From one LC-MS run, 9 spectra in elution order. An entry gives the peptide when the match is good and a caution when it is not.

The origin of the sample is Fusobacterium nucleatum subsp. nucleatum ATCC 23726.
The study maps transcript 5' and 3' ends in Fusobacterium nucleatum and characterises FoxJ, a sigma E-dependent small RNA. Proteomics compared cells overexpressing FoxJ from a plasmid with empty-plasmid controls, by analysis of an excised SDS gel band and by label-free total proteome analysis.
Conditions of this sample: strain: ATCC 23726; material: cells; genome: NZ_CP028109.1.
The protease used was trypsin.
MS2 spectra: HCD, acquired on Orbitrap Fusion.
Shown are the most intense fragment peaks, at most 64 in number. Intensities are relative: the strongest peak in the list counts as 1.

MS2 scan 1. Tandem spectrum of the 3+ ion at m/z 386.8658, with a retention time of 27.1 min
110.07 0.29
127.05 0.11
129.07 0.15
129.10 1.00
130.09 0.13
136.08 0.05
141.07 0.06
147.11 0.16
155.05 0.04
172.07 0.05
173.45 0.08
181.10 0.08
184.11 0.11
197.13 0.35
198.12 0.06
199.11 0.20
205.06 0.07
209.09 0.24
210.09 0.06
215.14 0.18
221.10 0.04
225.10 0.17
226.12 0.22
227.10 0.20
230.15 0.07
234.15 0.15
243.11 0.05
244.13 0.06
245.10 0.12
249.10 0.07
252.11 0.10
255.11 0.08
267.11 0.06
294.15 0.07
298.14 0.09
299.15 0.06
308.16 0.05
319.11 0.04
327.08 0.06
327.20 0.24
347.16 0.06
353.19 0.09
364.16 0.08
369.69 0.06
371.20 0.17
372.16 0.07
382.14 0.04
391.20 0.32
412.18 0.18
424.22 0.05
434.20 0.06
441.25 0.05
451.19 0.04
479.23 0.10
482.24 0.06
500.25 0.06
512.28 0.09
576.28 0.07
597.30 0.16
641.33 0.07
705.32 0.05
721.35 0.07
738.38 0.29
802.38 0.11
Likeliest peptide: IDKPEANPM[Oxidation]K - 0.90
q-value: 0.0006
Marked peaks: 129.10 [y1-H2O]; 130.09 [y1-NH3]; 147.11 [y1]; 230.15 [y2-CH4SO]; 294.15 [y2]; 327.20 [y3-CH4SO]; 391.20 [y3]; 424.22 [b8-H2O++]; 441.25 [y4-CH4SO]; 512.28 [y5-CH4SO]; 576.28 [y5]; 641.33 [y6-CH4SO]; 705.32 [y6]; 738.38 [y7-CH4SO]; 802.38 [y7]

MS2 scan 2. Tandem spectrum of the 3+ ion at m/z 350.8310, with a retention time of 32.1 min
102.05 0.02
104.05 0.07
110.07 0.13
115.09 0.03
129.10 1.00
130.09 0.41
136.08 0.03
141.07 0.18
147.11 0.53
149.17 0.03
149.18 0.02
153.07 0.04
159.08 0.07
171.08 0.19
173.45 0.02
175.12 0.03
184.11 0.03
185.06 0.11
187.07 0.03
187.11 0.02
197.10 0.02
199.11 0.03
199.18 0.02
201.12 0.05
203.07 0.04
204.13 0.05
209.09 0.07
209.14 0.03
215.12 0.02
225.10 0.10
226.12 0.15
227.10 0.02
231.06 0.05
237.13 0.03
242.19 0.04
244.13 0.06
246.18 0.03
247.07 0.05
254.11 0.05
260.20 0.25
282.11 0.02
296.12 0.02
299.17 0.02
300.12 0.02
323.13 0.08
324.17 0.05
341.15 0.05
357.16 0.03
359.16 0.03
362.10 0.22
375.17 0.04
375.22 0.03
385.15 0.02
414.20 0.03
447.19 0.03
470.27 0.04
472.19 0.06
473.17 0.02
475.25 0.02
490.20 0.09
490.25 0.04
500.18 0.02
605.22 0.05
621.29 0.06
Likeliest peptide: ADDKMDDIK - 0.99
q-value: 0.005
Marked peaks: 104.05 [imm. M]; 129.10 [y1-H2O]; 130.09 [y1-NH3]; 147.11 [y1]; 159.08 [a2]; 187.07 [b2]; 242.19 [y2-H2O]; 260.20 [y2]; 359.16 [int DDK]; 362.10 [int MDD]; 375.17 [int DKM]; 375.22 [y3]; 490.20 [int DDKM]; 490.25 [y4]; 621.29 [y5]

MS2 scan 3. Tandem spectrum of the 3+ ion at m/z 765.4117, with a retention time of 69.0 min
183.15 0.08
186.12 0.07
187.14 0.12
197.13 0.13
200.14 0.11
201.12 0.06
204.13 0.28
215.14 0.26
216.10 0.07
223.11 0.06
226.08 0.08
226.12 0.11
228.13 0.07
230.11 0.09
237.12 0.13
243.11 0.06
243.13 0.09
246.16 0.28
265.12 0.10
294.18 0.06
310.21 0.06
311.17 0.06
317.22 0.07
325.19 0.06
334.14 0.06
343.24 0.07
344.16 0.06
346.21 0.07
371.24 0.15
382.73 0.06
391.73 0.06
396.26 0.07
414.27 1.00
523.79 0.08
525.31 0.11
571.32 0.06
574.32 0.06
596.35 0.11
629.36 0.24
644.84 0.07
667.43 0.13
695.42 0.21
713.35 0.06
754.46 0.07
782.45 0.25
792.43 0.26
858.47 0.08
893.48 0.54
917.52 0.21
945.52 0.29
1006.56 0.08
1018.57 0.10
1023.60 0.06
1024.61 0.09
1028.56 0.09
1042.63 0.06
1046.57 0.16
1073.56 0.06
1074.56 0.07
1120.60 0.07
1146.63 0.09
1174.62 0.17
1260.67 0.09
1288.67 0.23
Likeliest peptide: LTRPQVSYTQNITYSQPLGK - 0.99
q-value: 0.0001
Marked peaks: 186.12 [b3++]; 187.14 [a2]; 197.13 [b2-H2O]; 200.14 [int QV-CO]; 204.13 [y2]; 215.14 [b2]; 216.10 [int SQ]; 226.12 [int PQ]; 228.13 [int QV]; 230.11 [int TQ]; 237.12 [int YT-CO]; 243.11 [int QN]; 265.12 [int YT]; 317.22 [y3]; 325.19 [int PQV]; 344.16 [int TQN]; 371.24 [b3]; 382.73 [b7-H2O++]; 391.73 [b7++]; 396.26 [y4-H2O]; 414.27 [y4]; 523.79 [b9++]; 525.31 [y5-NH3]; 596.35 [b5]; 629.36 [y6]; 644.84 [b11++]; 667.43 [a6]; 695.42 [b6]; 754.46 [a7]; 782.45 [b7]; 792.43 [y7]; 893.48 [y8]; 917.52 [a8]; 945.52 [b8]; 1006.56 [y9]; 1018.57 [a9]; 1028.56 [b9-H2O]; 1046.57 [b9]; 1074.56 [b19++]; 1120.60 [y10]; 1146.63 [a10]; 1174.62 [b10]; 1260.67 [a11]; 1288.67 [b11]

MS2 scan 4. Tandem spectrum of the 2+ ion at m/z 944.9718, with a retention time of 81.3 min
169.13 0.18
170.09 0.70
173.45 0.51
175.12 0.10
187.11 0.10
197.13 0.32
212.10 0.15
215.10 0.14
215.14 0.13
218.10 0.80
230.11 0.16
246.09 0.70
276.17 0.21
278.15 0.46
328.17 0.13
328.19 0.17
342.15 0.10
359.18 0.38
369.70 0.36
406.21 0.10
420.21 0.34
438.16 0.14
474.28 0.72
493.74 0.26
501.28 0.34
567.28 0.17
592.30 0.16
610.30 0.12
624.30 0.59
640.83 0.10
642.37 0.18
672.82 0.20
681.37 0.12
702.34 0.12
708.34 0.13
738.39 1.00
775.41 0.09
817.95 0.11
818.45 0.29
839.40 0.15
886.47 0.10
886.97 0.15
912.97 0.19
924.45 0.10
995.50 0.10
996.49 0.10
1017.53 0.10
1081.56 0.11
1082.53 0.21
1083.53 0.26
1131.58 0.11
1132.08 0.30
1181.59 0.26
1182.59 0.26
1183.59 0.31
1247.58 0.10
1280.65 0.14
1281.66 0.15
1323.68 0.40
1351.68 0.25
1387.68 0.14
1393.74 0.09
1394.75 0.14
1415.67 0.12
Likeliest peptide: RPMIGM[Oxidation]HFFNPAPVMK - 0.70; else RPM[Oxidation]IGMHFFNPAPVMK - 0.30
Too few site-determining ions to place the modification firmly.
Marked peaks, taking the likeliest candidate: 278.15 [y2]; 328.17 [int PVM]; 474.28 [y4]; 493.74 [b8++]; 567.28 [b9++]; 624.30 [b10++]; 642.37 [y6]; 672.82 [b11++]; 702.34 [b6]; 708.34 [b12++]; 775.41 [b7-CH4SO]; 839.40 [b7]; 912.97 [precursor-CH4SO++]; 1183.59 [b10-CH4SO]; 1247.58 [b10]; 1351.68 [b12-CH4SO]; 1387.68 [a12]; 1415.67 [b12]

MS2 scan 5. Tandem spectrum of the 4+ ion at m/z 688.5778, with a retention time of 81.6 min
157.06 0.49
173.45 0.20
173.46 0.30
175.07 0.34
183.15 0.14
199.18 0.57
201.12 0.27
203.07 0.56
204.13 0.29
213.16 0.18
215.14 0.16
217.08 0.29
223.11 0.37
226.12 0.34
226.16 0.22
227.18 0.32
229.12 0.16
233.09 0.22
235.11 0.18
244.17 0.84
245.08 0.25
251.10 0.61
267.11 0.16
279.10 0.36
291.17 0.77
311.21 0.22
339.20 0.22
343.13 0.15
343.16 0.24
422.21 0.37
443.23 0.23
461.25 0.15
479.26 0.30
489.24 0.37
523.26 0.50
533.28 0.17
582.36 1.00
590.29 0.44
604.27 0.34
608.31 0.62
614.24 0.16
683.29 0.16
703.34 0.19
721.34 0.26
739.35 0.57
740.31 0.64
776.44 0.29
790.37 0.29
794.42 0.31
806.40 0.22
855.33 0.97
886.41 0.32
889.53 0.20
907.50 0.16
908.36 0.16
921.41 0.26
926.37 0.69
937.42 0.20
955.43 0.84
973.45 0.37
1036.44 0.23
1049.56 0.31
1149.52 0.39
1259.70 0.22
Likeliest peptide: SDYDESGINLHTC[Carbamidomethyl]PIC[Carbamidomethyl]LGHPGALPK - 0.90
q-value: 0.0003
Marked peaks: 175.07 [a2]; 203.07 [b2]; 226.16 [y2-H2O]; 244.17 [y2]; 582.36 [y6]; 776.44 [y8]; 889.53 [y9]; 1049.56 [y10]; 1259.70 [y12]
Further peaks fit a co-eluting peptide: EIVHEMFSYADGC[Carbamidomethyl]TMSGK (3+), giving 204.13 [y2]; 291.17 [y3]; 422.21 [y4]; 479.26 [b4]; 523.26 [y5]; 608.31 [b5]; 683.29 [y6]; 739.35 [b6]; 740.31 [y7]; 855.33 [y8]; 886.41 [b7]; 926.37 [y9]; 973.45 [b8]

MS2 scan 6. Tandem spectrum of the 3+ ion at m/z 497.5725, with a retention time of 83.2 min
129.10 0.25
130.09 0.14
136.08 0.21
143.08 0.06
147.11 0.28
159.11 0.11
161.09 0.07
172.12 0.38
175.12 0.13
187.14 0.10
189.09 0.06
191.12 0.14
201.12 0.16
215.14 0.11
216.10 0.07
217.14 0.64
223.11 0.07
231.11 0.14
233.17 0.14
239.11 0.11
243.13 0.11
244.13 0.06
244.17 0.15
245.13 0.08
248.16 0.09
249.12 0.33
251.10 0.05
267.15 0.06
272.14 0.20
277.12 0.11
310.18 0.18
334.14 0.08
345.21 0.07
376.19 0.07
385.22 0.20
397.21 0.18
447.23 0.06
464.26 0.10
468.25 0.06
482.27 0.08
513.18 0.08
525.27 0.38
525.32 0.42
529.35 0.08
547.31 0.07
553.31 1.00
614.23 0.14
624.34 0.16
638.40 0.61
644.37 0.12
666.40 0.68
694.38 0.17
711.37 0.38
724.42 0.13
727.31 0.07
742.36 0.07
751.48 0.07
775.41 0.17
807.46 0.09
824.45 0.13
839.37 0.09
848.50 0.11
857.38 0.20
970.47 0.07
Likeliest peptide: MIEFIDMEHTPK - 0.99
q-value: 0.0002
Marked peaks: 129.10 [y1-H2O]; 130.09 [y1-NH3]; 147.11 [y1]; 217.14 [a2]; 244.17 [y2]; 245.13 [b2]; 345.21 [y3]; 464.26 [y4-H2O]; 482.27 [y4]; 742.36 [y6]; 839.37 [y7-H2O]; 857.38 [y7]; 970.47 [y8]
Further peaks fit a co-eluting peptide: RDLPAILSVGASYK (3+), giving 272.14 [b2]; 310.18 [y2]; 385.22 [b3]; 397.21 [y3]; 468.25 [y4]; 525.27 [y5]; 553.31 [b5]; 624.34 [y6]; 666.40 [b6]; 711.37 [y7]; 824.45 [y8]

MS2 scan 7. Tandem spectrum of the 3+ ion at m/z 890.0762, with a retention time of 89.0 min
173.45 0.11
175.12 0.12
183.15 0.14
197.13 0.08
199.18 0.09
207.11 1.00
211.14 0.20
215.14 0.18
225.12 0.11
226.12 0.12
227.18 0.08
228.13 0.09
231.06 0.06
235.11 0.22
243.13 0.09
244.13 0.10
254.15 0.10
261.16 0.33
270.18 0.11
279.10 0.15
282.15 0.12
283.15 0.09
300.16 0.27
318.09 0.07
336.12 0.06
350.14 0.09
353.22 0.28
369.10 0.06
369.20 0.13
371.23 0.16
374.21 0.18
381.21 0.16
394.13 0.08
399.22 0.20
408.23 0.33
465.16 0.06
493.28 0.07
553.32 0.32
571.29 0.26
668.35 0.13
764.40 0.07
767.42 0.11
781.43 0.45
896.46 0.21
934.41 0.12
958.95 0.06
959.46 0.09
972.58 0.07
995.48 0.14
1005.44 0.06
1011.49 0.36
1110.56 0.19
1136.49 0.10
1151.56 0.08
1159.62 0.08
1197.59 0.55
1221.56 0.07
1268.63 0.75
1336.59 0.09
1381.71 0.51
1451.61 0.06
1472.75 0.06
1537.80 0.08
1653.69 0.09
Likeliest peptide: AYDDSSLAQYRNEGDAMPLYFNK - 0.90
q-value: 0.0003
Marked peaks: 207.11 [a2]; 235.11 [b2]; 244.13 [y2-NH3]; 261.16 [y2]; 318.09 [int DDS]; 350.14 [b3]; 374.21 [int PLY]; 394.13 [int YDD]; 408.23 [y3]; 465.16 [b4]; 571.29 [y4]; 764.40 [y6-NH3]; 781.43 [y6]; 958.95 [y16++]; 959.46 [y16++ 13C]

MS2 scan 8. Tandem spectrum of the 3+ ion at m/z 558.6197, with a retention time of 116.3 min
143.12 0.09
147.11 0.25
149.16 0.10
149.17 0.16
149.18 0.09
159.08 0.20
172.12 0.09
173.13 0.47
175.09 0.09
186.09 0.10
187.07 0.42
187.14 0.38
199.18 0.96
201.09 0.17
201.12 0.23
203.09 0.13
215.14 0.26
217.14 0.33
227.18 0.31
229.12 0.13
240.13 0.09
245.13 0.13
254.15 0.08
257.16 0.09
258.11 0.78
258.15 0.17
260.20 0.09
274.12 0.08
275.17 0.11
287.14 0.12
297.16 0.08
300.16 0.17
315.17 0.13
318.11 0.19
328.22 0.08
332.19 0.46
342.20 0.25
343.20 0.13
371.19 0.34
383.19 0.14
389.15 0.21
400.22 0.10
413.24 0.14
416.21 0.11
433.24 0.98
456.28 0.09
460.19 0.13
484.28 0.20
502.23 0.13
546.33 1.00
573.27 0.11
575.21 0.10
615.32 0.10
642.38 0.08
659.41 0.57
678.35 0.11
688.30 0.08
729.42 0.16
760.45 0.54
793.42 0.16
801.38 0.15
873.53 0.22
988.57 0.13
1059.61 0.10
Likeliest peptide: SIAEGIFYSAM[Oxidation]DLIK - 0.90
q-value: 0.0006
Marked peaks: 147.11 [y1]; 173.13 [a2]; 187.14 [y3++]; 201.12 [b2]; 254.15 [b3-H2O]; 260.20 [y2]; 383.19 [b4-H2O]; 642.38 [y6-CH4SO]; 729.42 [y7-CH4SO]; 793.42 [y7]

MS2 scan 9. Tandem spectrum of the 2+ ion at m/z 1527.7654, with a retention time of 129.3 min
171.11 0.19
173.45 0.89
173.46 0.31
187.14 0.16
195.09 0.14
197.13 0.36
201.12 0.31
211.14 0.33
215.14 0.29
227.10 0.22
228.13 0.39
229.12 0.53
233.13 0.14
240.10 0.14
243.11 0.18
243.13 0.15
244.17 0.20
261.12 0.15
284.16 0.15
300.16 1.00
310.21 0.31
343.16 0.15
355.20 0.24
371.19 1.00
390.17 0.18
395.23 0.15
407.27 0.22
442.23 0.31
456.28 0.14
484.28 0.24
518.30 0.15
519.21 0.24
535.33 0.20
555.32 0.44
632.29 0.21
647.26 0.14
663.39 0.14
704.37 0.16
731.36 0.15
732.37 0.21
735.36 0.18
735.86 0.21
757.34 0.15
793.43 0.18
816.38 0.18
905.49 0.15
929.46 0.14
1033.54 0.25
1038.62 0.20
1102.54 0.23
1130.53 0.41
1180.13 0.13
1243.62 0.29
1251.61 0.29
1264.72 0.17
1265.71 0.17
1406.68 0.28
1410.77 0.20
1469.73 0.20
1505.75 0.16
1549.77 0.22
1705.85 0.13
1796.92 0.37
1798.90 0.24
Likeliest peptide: DLAAIAMSYGHIYVAQVSMGANQQQFIK - 0.99
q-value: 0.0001
Marked peaks: 201.12 [a2]; 229.12 [b2]; 243.11 [int GAN]; 300.16 [b3]; 371.19 [b4]; 407.27 [y3]; 456.28 [a5]; 484.28 [b5]; 518.30 [y4-NH3]; 535.33 [y4]; 555.32 [b6]; 663.39 [y5]; 905.49 [y7]; 1033.54 [y9]; 1102.54 [a11]; 1130.53 [b11]; 1243.62 [b12]; 1251.61 [y11]; 1406.68 [b13]; 1505.75 [b14]; 1549.77 [y14]